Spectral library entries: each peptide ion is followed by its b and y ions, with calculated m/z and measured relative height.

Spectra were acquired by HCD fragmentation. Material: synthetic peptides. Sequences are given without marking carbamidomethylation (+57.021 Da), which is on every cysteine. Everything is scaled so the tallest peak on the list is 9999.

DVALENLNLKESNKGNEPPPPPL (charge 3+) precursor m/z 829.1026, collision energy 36
```
> 132.102 | 280 y1
> 215.103 | 7460 b2
> 229.155 | 7421 y2
> 286.140 | 6928 b3
> 326.207 | 9999 y3
> 399.224 | 1272 b4
> 423.260 | 4685 y4
> 520.313 | 1863 y5
> 528.266 | 820 b5
> 617.366 | 1701 y6
> 642.309 | 699 b6
> 755.393 | 490 b7
> 869.436 | 473 b8
> 934.971 | 1100 b17++
> 982.520 | 366 b9
> 983.497 | 489 b18++
```

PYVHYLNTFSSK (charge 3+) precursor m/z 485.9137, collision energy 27
```
> 147.113 | 2651 y1
> 234.145 | 1208 y2
> 249.129 | 2724 b4++
> 261.123 | 1187 b2
> 285.150 | 392 y5++
> 321.177 | 2561 y3
> 330.661 | 5732 b5++
> 360.192 | 923 b3
> 387.203 | 2292 b6++
> 444.224 | 2946 b7++
> 468.245 | 3188 y4
> 480.245 | 9135 y8++
> 494.748 | 1152 b8++
> 497.251 | 7338 b4
> 548.775 | 5478 y9++
> 569.293 | 3635 y5
> 598.309 | 4526 y10++
> 660.314 | 3623 b5
> 679.841 | 8354 y11++
> 683.336 | 9999 y6
> 796.420 | 4419 y7
> 887.441 | 740 b7
> 959.483 | 2295 y8
> 988.489 | 582 b8
> 1096.542 | 462 y9
```

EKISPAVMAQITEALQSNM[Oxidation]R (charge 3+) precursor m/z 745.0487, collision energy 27
```
> 175.119 | 760 y1
> 258.145 | 493 b2
> 322.154 | 477 y2
> 326.148 | 774 y5++
> 363.213 | 476 b7++
> 371.229 | 1288 b3
> 382.690 | 854 y6++
> 418.208 | 404 y7++
> 428.733 | 1236 b8++
> 436.197 | 2489 y3
> 458.261 | 1077 b4
> 464.252 | 1299 b9++
> 523.229 | 8910 y4
> 528.281 | 2081 b10++
> 533.253 | 1113 y9++
> 584.823 | 935 b11++
> 589.795 | 380 y10++
> 626.351 | 2588 b6
> 635.347 | 1234 b12++
> 651.288 | 9999 y5
> 699.869 | 1099 b13++
> 725.419 | 3779 b7
> 735.387 | 3078 b14++
> 764.372 | 6777 y6
> 791.929 | 485 b15++
> 835.409 | 5488 y7
> 856.460 | 2439 b8
> 899.474 | 893 b17++
> 927.497 | 1527 b9
> 964.452 | 4816 y8
> 1055.555 | 3945 b10
> 1065.499 | 7157 y9
> 1168.639 | 1343 b11
> 1178.583 | 1681 y10
> 1269.687 | 525 b12
> 1306.642 | 542 y11
> 1469.767 | 583 b14
```

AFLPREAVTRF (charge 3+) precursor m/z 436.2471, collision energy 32
```
> 166.086 | 273 y1
> 219.113 | 1582 b2
> 322.187 | 64 y2
> 357.700 | 45 b6++
> 423.235 | 267 y3
> 439.746 | 356 y7++
> 488.272 | 8666 y8++
> 522.303 | 281 y4
> 544.814 | 9999 y9++
> 593.341 | 374 y5
> 618.348 | 2998 y10++
> 714.393 | 102 b6
> 722.383 | 731 y6
```

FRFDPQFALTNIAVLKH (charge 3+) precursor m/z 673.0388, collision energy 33
```
> 156.077 | 9125 y1
> 283.640 | 357 b4++
> 284.172 | 2367 y2
> 304.177 | 424 b2
> 332.166 | 475 b5++
> 340.726 | 345 y6++
> 396.195 | 3964 b6++
> 397.256 | 2780 y3
> 397.748 | 359 y7++
> 448.272 | 1147 y8++
> 451.245 | 225 b3
> 469.730 | 6074 b7++
> 496.324 | 1963 y4
> 504.814 | 359 y9++
> 505.248 | 6235 b8++
> 540.332 | 295 y10++
> 561.790 | 1240 b9++
> 566.272 | 7944 b4
> 567.361 | 4643 y5
> 612.314 | 797 b10++
> 613.866 | 154 y11++
> 663.325 | 812 b5
> 669.336 | 402 b11++
> 725.878 | 712 b12++
> 761.396 | 191 b13++
> 791.383 | 9999 b6
> 794.488 | 2351 y7
> 895.536 | 3217 y8
> 938.452 | 3100 b7
> 1008.620 | 1692 y9
> 1009.489 | 5444 b8
> 1079.657 | 1048 y10
> 1122.573 | 1651 b9
> 1223.621 | 379 b10
> 1226.726 | 459 y11
> 1337.664 | 1081 b11
```

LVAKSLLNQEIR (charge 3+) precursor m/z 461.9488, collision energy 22
```
> 175.119 | 534 y1
> 213.160 | 1919 b2
> 273.156 | 177 y4++
> 288.203 | 743 y2
> 330.177 | 345 y5++
> 363.250 | 265 b7++
> 386.719 | 186 y6++
> 417.246 | 1097 y3
> 420.271 | 134 b8++
> 499.324 | 133 b5
> 545.304 | 1080 y4
> 548.822 | 132 b10++
> 550.825 | 454 y9++
> 586.343 | 9999 y10++
> 612.408 | 598 b6
> 635.878 | 2556 y11++
> 659.347 | 1268 y5
> 725.492 | 414 b7
> 772.431 | 131 y6
> 839.535 | 135 b8
> 972.547 | 503 y8
```

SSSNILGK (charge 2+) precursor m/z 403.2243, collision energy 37
```
> 147.113 | 3584 y1
> 175.071 | 3476 b2
> 204.134 | 9999 y2
> 317.218 | 7577 y3
> 376.146 | 289 b4
> 430.302 | 1495 y4
> 489.230 | 189 b5
> 544.345 | 1016 y5
> 631.377 | 1794 y6
> 718.409 | 370 y7
```